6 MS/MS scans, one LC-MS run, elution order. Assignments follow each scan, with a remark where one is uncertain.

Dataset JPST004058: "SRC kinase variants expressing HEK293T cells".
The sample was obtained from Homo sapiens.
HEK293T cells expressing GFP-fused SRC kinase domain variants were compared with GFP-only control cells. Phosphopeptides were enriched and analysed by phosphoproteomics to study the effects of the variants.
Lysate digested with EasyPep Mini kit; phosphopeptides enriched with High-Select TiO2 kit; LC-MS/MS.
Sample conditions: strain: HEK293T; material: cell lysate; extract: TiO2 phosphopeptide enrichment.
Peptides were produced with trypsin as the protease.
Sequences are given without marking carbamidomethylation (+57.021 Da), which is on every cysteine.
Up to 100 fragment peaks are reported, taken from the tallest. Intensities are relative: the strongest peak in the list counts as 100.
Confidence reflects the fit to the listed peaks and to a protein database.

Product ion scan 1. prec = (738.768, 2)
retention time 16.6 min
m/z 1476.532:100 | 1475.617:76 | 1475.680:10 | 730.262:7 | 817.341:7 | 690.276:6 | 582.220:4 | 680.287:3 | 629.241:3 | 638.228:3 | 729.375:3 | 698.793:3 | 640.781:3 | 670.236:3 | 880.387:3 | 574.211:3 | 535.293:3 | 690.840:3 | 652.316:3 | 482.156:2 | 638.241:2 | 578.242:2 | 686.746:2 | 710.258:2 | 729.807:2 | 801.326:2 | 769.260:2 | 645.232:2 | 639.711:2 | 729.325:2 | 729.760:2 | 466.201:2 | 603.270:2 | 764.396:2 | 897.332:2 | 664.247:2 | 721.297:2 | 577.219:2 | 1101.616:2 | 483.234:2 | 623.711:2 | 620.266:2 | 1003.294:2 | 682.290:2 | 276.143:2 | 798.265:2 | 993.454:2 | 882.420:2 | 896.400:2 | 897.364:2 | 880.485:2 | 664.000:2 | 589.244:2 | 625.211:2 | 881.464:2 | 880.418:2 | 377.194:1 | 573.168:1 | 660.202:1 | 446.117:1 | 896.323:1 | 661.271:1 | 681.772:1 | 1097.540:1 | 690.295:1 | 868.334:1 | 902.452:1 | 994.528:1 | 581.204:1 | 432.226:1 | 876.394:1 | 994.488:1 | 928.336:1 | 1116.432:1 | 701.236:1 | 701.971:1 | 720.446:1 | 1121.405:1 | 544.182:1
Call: SNYS[Phospho]QHVY[Phospho]YR - 0.30 / SNYS[Phospho]QHVYY[Phospho]R - 0.25 / SNY[Phospho]SQHVY[Phospho]YR - 0.15 / SNY[Phospho]SQHVYY[Phospho]R - 0.15
Peak identities for the leading candidate:
y3 581.204
y8-H3PO4++ 589.244
y8++ 638.228
b5 660.202
y4 680.287
y9-NH3++ 686.746
parent-H2O++ 729.760
parent-NH3++ 730.262
y5 817.341
a7 868.334
b7 896.323
parent 1476.532

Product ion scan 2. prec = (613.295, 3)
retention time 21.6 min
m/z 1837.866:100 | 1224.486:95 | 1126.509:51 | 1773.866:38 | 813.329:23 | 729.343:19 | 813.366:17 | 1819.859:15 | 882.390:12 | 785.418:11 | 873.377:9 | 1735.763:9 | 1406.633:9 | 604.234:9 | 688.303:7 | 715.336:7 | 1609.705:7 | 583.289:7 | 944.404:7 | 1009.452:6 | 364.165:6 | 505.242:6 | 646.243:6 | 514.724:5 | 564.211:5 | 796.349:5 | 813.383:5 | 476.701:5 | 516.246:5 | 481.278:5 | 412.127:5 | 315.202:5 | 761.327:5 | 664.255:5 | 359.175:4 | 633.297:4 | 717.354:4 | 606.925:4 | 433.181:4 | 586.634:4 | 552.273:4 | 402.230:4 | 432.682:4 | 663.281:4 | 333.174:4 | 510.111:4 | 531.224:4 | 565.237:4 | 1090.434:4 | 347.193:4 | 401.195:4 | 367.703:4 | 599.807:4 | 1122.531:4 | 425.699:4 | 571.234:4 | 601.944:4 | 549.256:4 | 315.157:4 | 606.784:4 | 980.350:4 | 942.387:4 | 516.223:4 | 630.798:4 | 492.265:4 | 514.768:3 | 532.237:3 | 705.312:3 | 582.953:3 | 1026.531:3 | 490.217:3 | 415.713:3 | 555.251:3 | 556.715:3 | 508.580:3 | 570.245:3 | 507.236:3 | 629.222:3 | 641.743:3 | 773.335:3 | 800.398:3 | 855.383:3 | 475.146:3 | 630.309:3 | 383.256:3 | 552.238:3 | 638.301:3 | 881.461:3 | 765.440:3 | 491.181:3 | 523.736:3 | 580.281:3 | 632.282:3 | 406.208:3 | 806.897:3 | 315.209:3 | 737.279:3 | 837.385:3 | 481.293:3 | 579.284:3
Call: LRNEY[Phospho]GPVLHM[Oxidation]PTSK - 0.90
Matched intensity: 20% | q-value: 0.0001
Peak identities:
y7-H2O++ 406.208
y5 579.284
b10++ 630.309
b6 813.329
b14-H2O++ 837.385
b8 1009.452
b9 1122.531
b11 1406.633
parent 1837.866

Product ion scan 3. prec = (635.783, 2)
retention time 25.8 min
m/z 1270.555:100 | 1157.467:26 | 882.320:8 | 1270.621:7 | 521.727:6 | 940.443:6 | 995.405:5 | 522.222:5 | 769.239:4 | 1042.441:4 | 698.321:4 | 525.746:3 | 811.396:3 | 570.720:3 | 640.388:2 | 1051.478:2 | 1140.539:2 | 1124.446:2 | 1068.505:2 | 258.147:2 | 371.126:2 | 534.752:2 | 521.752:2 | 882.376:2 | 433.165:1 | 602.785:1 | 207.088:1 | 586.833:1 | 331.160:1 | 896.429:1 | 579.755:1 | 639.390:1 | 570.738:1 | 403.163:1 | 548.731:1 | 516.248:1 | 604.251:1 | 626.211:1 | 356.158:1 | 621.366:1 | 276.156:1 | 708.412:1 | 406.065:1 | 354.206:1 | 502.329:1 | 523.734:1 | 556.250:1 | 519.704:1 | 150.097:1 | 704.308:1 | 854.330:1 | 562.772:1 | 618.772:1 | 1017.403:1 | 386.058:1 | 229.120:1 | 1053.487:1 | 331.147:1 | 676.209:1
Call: IDY[Phospho]CHLIEK - 0.99
Matched intensity: 69% | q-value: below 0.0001
Peak identities:
b2 229.120
y2-H2O 258.147
y2 276.156
y4 502.329
y7++ 521.727
y8-NH3++ 570.720
y5-H2O 621.366
y5 639.390
b5 769.239
a6 854.330
b6 882.320
b7 995.405
y7 1042.441
b8 1124.446
y8 1157.467
parent 1270.555

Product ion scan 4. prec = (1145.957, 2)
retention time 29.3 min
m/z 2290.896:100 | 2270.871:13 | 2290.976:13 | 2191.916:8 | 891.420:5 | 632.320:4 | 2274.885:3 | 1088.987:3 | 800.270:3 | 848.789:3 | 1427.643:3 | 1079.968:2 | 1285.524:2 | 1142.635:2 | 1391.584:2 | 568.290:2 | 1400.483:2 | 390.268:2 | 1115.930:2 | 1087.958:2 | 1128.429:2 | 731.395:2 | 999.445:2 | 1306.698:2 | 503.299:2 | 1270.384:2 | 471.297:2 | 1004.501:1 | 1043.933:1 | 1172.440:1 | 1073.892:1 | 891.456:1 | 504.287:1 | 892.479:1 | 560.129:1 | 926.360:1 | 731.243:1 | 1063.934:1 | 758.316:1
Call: ENEDENSSS[Phospho]TNLCVEDLQK - 0.30 / ENEDENS[Phospho]SSTNLCVEDLQK - 0.20 / ENEDENSS[Phospho]STNLCVEDLQK - 0.20 / ENEDENSSST[Phospho]NLCVEDLQK - 0.15
Peak identities for the leading candidate:
y5 632.320
b6 731.243
y6 731.395
b7-H2O 800.270
y7 891.420
y8 1004.501
b12 1400.483
parent 2290.896

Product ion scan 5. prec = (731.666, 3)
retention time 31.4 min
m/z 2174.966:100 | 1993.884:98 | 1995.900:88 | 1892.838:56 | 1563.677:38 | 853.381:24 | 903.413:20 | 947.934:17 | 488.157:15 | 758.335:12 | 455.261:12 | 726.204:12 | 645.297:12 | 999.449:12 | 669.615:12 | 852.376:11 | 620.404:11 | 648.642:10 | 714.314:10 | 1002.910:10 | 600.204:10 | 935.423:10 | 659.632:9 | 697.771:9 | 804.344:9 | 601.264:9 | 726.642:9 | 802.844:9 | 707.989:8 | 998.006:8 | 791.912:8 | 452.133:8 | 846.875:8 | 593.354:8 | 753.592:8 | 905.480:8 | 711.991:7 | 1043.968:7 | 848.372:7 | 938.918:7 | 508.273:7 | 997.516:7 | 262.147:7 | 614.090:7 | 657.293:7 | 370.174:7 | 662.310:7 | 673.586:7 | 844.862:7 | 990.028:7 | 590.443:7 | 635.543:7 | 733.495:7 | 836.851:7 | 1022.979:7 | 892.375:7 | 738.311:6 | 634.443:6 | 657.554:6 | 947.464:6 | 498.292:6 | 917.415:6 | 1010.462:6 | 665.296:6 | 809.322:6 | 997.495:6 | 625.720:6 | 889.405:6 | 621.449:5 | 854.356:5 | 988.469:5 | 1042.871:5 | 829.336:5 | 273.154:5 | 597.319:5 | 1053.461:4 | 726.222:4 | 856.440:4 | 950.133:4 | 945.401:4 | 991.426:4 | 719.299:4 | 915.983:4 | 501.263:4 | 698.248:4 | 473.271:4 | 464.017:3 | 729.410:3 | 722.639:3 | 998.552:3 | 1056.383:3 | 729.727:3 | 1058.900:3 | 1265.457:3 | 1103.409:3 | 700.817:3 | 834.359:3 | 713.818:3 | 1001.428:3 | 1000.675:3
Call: AQTSLESQFTDRY[Phospho]PDNLK - 0.90
Matched intensity: 26%
Peak identities:
a3 273.154
b4-H2O 370.174
a5 473.271
b5 501.263
y9++ 601.264
y16+++ 665.296
y17+++ 707.989
b13++ 804.344
y6 829.336
y13++ 846.875
y14++ 903.413
y12 1563.677
y15 1892.838
y16 1993.884

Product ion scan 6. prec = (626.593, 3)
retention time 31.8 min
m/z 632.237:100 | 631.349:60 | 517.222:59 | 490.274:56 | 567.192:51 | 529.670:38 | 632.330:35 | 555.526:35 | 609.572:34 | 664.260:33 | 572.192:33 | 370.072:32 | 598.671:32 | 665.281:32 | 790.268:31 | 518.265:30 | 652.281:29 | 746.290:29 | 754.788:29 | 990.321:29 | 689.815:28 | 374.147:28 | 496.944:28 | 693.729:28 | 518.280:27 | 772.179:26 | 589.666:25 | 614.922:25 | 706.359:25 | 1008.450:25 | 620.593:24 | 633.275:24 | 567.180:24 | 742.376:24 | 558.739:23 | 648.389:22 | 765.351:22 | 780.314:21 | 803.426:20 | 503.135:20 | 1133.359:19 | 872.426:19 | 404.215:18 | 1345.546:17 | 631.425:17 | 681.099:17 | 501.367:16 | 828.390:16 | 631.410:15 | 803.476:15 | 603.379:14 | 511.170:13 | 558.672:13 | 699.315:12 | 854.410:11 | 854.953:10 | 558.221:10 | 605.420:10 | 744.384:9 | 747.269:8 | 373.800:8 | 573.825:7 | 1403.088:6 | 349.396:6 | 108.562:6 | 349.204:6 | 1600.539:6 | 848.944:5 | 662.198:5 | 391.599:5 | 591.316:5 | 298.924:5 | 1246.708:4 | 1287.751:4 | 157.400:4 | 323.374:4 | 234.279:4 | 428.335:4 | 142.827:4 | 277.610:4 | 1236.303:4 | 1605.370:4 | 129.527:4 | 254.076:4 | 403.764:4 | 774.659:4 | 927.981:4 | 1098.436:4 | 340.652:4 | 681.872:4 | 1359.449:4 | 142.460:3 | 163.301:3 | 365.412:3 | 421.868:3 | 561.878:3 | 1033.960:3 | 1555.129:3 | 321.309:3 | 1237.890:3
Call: RDVFLNGSY[Phospho]NDY[Phospho]VR - 0.75 / RDVFLNGS[Phospho]YNDY[Phospho]VR - 0.15
Peak identities for the leading candidate:
a4 490.274
y3 517.222
b4 518.265
y7-H2O++ 529.670
b9-NH3++ 558.221
y8-NH3++ 558.672
y8++ 567.192
parent-H2O+++ 620.593
b5 631.349
y4 632.237
y5 746.290
b8-NH3 872.426
y8 1133.359